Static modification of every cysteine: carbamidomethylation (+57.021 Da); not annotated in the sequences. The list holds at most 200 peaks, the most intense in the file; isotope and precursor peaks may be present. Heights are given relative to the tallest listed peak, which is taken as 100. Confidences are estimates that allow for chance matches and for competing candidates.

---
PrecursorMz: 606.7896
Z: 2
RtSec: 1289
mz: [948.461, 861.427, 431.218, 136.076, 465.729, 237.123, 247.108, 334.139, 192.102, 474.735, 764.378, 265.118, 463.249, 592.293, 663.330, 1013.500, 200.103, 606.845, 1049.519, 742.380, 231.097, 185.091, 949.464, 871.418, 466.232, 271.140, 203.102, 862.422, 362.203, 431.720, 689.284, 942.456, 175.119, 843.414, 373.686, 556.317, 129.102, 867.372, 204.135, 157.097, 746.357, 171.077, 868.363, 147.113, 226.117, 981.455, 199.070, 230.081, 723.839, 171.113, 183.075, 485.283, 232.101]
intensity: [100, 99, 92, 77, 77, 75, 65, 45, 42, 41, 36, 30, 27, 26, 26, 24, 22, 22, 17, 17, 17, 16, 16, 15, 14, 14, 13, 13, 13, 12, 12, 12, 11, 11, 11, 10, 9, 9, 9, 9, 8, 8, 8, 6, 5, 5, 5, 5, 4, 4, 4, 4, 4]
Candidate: YTSPTAETGTGK - 99%
PTMs: none
Monoisotopic mass: 1211.5670 Da
Intensity explained: 78%
Backbone bonds with an ion: 10 of 11
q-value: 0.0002
Neutral mass: 1211.565 Da
Order taken from the database: G9-T10
Identified fragments:
147.113 → y1
204.135 → y2
362.203 → y4
463.249 → y5
592.293 → y6
663.330 → y7
764.378 → y8
861.427 → y9
431.218 → y9 2+
948.461 → y10
474.735 → y10 2+
1049.519 → y11
265.118 → b2
129.102 → y1-H2O
373.686 → y8-H2O 2+
843.414 → y9-H2O
465.729 → y10-H2O 2+
247.108 → b2-H2O
334.139 → b3-H2O
237.123 → a2
157.097 → internal-SP-CO
185.091 → internal-SP
203.102 → internal-ET-CO
231.097 → internal-ET
136.076 → Y immonium
232.101 → internal-ET iso1
431.720 → y9 2+ iso1
466.232 → y10-H2O 2+ iso1
949.464 → y10 iso1

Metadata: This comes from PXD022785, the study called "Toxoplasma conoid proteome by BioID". The analysed material came from Toxoplasma gondii RH. Proteolysis: trypsin. The spectra were recorded on Q Exactive.